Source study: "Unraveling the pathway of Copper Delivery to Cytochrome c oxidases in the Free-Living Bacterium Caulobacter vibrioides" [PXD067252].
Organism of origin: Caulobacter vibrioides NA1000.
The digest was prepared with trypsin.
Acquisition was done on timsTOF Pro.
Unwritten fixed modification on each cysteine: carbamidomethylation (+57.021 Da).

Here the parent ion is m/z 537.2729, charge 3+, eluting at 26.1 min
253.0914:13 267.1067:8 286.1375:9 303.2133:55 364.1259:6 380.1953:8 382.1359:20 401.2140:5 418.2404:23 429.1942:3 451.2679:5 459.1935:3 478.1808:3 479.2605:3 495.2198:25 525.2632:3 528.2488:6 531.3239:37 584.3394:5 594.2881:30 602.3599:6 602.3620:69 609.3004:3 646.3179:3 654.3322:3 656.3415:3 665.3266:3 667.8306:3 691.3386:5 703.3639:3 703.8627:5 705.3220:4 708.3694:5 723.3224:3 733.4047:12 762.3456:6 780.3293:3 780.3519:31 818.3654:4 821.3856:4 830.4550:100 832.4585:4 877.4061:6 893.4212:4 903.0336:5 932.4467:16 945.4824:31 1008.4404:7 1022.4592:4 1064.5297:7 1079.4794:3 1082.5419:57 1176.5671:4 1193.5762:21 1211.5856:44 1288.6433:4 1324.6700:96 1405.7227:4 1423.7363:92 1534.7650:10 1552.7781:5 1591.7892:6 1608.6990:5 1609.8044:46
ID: GEVLEHDPMALDKR
Probability: 0.99
Mods: none; Elemental formula: C68H112N20O23S; Precursor error: +2.4 ppm; Protein: Small ribosomal subunit protein uS3 (rpsC, B8H4E0); Measured neutral mass: 1608.797 Da; Residues whose order the peaks leave open: K13-R14
Peak assignments: y2 +KR at 303.2133, y3 +D at 418.2404, y4 +L at 531.3239, y5 +A at 602.3620, y6 +M at 733.4047, y7 +P at 830.4550, y8 +D at 945.4824, y9 +H at 1082.5419, y10 +E at 1211.5856, y11 +L at 1324.6700, y12 +V at 1423.7363, y13 +E at 1552.7781, b3 +GEV at 286.1375, b6 +LEH at 665.3266, b7 +D at 780.3519, b8 +P at 877.4061, b9 +M at 1008.4404, b10 +A at 1079.4794, y3-NH3 at 401.2140, y9-H2O at 1064.5297, y10-H2O at 1193.5762, y12-H2O at 1405.7227, y12-H2O^2 at 703.3639, y12-NH3^2 at 703.8627, y13-H2O at 1534.7650, b7-H2O at 762.3456, precursor at 1609.8044, int HD at 253.0914, int EH at 267.1067, int EHD-H2O at 364.1259, int LEH at 380.1953, int EHD at 382.1359, int VLEH at 479.2605, int LEHD at 495.2198, int PMALD at 528.2488, int PMALDK at 656.3415